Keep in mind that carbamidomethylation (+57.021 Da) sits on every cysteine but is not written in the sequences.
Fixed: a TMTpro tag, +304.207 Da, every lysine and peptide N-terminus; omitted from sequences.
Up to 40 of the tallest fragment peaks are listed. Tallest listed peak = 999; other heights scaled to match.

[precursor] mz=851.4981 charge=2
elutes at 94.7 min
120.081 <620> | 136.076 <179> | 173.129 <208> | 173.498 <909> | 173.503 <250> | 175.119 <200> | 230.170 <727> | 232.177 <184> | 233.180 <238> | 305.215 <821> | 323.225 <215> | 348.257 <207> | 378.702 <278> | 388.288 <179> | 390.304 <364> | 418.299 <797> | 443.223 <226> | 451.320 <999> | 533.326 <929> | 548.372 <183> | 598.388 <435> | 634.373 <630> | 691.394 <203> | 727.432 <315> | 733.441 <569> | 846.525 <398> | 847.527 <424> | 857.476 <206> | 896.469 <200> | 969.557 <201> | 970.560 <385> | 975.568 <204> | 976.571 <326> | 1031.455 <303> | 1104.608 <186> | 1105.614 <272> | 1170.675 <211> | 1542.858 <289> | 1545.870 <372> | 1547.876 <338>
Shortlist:
  LDTVLEEFK, 99%
PTMs: only the fixed ones | Chemical formula: C66[13C]14H130N12[15N]4O23 | Mass error: -1.7 ppm | Intensity explained: 52% | Bonds covered: 8 of 8 | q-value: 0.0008 | From protein: Metal transporter (Cnnm1, A0A8I6G7K3) | Residues: 515-523 | Stretches of unproven order: none
Fragment matches:
451.320	y1
533.326	b2
305.215	cleaved tag
418.299	b1
634.373	b3
120.081	imm(F)
733.441	b4
598.388	y2
847.527	b5 iso1
846.525	b5
390.304	a1
727.432	y3
975.568	b6
969.557	y5
1104.608	b7

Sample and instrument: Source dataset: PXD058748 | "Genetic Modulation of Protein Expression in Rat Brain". Organism(s): Rattus norvegicus. Conditions of this sample: material: whole brain. The protease here was trypsin. Precursors were fragmented using HCD; instrument: Orbitrap Fusion.